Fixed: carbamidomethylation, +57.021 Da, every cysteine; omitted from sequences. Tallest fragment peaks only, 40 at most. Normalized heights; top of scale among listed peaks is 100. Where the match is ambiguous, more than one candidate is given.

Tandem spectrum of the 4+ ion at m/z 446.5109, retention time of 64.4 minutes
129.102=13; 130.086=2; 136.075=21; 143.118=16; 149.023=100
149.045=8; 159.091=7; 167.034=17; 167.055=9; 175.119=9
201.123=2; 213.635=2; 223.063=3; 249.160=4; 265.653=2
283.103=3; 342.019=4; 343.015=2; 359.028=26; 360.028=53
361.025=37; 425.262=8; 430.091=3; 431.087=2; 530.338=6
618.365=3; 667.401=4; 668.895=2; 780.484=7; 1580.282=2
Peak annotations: 530.338: y4, 667.401: y5, 780.484: y6, 618.365: y11(2+), 668.895: y12(2+), 129.102: y1-18, 130.086: y1-17, 143.118: a2, 136.075: Y immonium
Suggested sequence: GLIYTGPSTILHNLRK (fairly confident)
Modified residues: none
Theoretical neutral mass: 1782.0152 Da
Bond coverage: 5 of 15
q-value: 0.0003
Protein match: Cell division protein FtsA (ftsA, A0AAX1JZP4)
Species: Streptococcus mutans
Residues the ladder does not order: G1-Y4, G6-I10, N13-K16

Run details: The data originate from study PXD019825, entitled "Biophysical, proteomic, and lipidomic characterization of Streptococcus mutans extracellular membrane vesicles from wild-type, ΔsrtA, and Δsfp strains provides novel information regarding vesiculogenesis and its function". Sampled organism(s): Streptococcus mutans serotype C. The sample: material: cytoplasmic membrane; medium: Terleckyj defined medium; genotype: srtA deletion. The proteins underwent trypsin digestion. Which instrument? Q Exactive HF.